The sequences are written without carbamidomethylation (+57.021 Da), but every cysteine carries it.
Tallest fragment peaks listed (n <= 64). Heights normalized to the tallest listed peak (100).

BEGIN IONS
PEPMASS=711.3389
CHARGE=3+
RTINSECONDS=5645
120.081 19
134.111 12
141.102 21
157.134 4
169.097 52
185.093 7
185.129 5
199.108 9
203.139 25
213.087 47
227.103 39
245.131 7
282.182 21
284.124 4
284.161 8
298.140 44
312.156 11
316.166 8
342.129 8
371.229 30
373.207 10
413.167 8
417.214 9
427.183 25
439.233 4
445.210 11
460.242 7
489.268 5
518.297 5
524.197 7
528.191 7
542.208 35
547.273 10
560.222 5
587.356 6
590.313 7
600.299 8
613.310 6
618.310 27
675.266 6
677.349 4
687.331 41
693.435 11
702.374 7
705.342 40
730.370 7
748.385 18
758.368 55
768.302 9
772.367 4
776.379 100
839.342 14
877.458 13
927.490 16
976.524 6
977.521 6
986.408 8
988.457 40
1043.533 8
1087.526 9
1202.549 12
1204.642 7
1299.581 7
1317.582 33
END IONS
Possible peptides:
  TDK[Dimethyl]SSASAPDVDDPEAFPALA (good)
PTMs: dimethylation on K3 | Theoretical neutral mass: 2130.9957 Da | Intensity explained: 82% | Bonds covered: 13 of 20 | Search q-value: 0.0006 | Source protein: SERPINE1 mRNA-binding protein 1 (Serbp1, Q9CY58) | Residues: 387-407
Interpreted peaks:
- Imm-F, 120.081
- internal AP-CO, 141.102
- internal AP, 169.097
- internal PD-CO, 185.093
- y2-H2O, 185.129
- internal PE-CO, 199.108
- y2, 203.139
- internal PD, 213.087
- internal PE, 227.103
- internal FP, 245.131
- internal PAL, 282.182
- internal APD, 284.124
- internal PEA, 298.140
- internal PDV, 312.156
- internal AFP, 316.166
- internal DPE, 342.129
- y4, 371.229
- b3, 373.207
- internal DPEA, 413.167
- internal PDVD, 427.183
- internal PEAF, 445.210
- b4, 460.242
- y5, 518.297
- internal PDVDD, 542.208
- b5, 547.273
- a6, 590.313
- b6-H2O, 600.299
- b6, 618.310
- a7, 677.349
- b7-H2O, 687.331
- b7, 705.342
- a8, 748.385
- b8-H2O, 758.368
- b8, 776.379
- b10, 988.457
- b11, 1087.526
- b12, 1202.549
- b13-H2O, 1299.581
- b13, 1317.582

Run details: Source species: Mus musculus. The protease here was trypsin. Acquired on LTQ Orbitrap with HCD.